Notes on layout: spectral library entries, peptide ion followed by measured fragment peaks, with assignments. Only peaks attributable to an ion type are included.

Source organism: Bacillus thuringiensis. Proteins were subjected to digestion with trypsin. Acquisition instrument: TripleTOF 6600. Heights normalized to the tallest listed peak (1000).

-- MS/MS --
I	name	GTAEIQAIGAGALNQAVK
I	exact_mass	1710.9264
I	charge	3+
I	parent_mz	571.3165
 m/z (Th) rel. int. annotation
-----------------------------
  101.072       148 immonium Q
  129.104       156    y1-H2O
  147.114       108        y1
  212.102       137    b3-H2O
  223.144        93      y4++
  313.188       102 IQA internal
  359.161        93        b4
  427.234        74 ALNQ internal
  454.239        84    b5-H2O
  559.320       449        y5
  600.297       186        b6
  653.326       218    b7-H2O
  671.337       350        b7
  672.407       409        y6
  743.441       288        y7
  766.411       172    b8-H2O
  784.422       102        b8
  800.461       604        y8
  823.424       120    b9-H2O
  841.436       232        b9
  871.499       268        y9
  928.522      1000       y10
 1041.606       120       y11
 1112.633       129       y12
Probability: 0.99

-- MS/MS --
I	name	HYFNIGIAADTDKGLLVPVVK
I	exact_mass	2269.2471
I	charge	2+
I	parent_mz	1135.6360
 m/z (Th) rel. int. annotation
-----------------------------
  110.073       265 immonium H
  120.079        81 immonium F
  129.103       123    y1-H2O
  136.073        82 immonium Y
  246.178       163        y2
  296.195       102 VPV internal
  301.128       430        b2
  442.302      1000        y4
  448.193       123        b3
  562.237       235        b4
  647.328       121        a5
  675.325       509        b5
  732.341       183        b6
  845.431       583        b7
  916.456       386        b8
  952.648       141        y9
 1004.539       102 b19-NH3++
 1067.664       161       y10
 1102.523       168       b10
 1168.730       101       y11
 1203.557       120       b11
 1318.602       163       b12
 1354.798       143       y13
 1425.825       365       y14
Probability: 0.99

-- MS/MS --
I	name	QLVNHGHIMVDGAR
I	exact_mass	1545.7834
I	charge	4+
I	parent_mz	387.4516
 m/z (Th) rel. int. annotation
-----------------------------
  104.052       265 immonium M
  110.069       193 immonium H
  175.119       224        y1
  246.154        91        y2
  303.179       812        y3
  384.698       356  b7-H2O++
  401.179        91    y4-NH3
  418.204       489        y4
  441.241       140  b8-H2O++
  499.259       145    y5-H2O
  500.255       123    y5-NH3
  507.246       137  b9-NH3++
  517.271       777        y5
  546.773        75     y10++
  574.321       164    b5-H2O
  648.314       448        y6
  761.404        93        y7
  768.386       100    b7-H2O
  769.378      1000    b7-NH3
  786.407       240        b7
  882.454        82    b8-NH3
  899.492        82        b8
Probability: 0.99